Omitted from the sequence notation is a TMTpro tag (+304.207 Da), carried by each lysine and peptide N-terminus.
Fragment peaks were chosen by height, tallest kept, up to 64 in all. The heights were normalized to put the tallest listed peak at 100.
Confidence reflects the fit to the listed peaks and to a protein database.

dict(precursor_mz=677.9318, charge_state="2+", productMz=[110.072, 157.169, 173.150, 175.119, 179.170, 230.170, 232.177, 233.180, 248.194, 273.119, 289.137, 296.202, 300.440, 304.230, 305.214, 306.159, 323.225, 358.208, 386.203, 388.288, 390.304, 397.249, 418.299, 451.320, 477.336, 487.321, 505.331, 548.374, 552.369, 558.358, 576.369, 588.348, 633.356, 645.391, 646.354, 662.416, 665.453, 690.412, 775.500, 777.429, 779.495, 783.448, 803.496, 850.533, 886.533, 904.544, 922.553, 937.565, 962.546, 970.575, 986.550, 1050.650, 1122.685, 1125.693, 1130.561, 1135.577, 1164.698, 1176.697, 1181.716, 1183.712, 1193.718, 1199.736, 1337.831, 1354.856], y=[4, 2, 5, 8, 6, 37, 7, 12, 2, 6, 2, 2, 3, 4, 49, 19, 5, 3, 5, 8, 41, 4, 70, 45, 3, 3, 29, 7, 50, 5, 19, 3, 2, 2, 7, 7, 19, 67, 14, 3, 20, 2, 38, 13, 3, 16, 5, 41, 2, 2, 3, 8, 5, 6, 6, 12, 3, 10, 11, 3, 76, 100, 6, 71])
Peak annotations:
int. SAN: 273.119
intact tag: 305.214
int. SANI: 386.203
a1: 390.304
b1: 418.299
y1: 451.320
a2: 477.336
b2-H2O: 487.321
b2: 505.331
a3: 548.374
y2: 552.369
b3-H2O: 558.358
b3: 576.369
a4: 662.416
y3: 665.453
b4: 690.412
a5: 775.500
y4: 779.495
b5: 803.496
y5: 850.533
b6-H2O: 886.533
b6: 904.544
y6: 937.565
parent: 1354.856
Candidate: ISANITK (prob. 99%)
Molecular formula: C48[13C]14H109N11[15N]4O17
Calculated mass: 1353.8477 Da
Explained intensity: 61%
Bond coverage: 6 of 6
From protein: ATP-dependent 6-phosphofructokinase, muscle type (PFKM, P08237)
Position in protein: 481-487
Termini: one end was not made by the enzyme
Order not fixed by the main ion series: none

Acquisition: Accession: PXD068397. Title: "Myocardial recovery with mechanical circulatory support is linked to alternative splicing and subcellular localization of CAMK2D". Sample from Homo sapiens. Digest: trypsin. Analysis was carried out on Q Exactive HF-X. Where isotope peaks gave a fragment's charge, it was converted to its singly charged m/z.